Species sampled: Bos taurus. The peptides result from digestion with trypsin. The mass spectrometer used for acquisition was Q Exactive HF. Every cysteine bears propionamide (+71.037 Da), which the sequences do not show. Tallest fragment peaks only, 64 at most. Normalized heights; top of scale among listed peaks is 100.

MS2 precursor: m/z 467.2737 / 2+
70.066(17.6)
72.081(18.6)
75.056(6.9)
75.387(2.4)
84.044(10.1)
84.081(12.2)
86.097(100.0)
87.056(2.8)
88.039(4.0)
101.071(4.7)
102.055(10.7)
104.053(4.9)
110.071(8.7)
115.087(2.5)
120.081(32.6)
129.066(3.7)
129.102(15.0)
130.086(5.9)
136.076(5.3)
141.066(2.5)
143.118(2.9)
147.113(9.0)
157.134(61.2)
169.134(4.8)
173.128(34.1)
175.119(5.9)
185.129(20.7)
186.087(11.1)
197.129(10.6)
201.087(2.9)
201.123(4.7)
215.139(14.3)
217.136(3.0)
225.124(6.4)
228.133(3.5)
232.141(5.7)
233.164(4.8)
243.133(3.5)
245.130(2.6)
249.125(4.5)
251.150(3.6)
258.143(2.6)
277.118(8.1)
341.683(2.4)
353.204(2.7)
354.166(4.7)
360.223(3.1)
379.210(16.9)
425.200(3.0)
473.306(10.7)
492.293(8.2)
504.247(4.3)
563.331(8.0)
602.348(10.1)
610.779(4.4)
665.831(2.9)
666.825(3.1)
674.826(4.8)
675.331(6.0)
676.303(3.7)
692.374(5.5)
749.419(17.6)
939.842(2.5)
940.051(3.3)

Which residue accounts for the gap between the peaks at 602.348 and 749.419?
Observed 147.071, residue mass 147.068, matched to phenylalanine (F).

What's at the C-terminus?
Lysine (K).

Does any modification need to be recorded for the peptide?
No, nothing to report.

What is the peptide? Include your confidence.
ALFELNVK
Confidence in the match: 0.98

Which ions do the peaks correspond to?
y1 +K at 147.113, y3 +NV at 360.223, y4 +L at 473.306, y5 +E at 602.348, y6 +F at 749.419, b2 +AL at 185.129, y1-H2O at 129.102, y1-NH3 at 130.086, a2 at 157.134, internal EL-CO at 215.139, internal EL-H2O at 225.124, internal LN at 228.133, internal EL at 243.133, internal FE-CO at 249.125, internal FE at 277.118, internal FELN at 504.247, imm. V at 72.081, imm. E-H2O at 84.044, imm. K-NH3 at 84.081, imm. L/I at 86.097, imm. N at 87.056, imm. E at 102.055, imm. F at 120.081

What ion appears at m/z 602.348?
m/z 602.348 is assigned as y5, that is, the last 5 residues (ELNVK), charge 1+.

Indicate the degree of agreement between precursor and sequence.
The m/z calculates to 467.2738, so the error is -0.3 ppm.

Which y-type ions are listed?
y1, y3, y4, y5 and y6.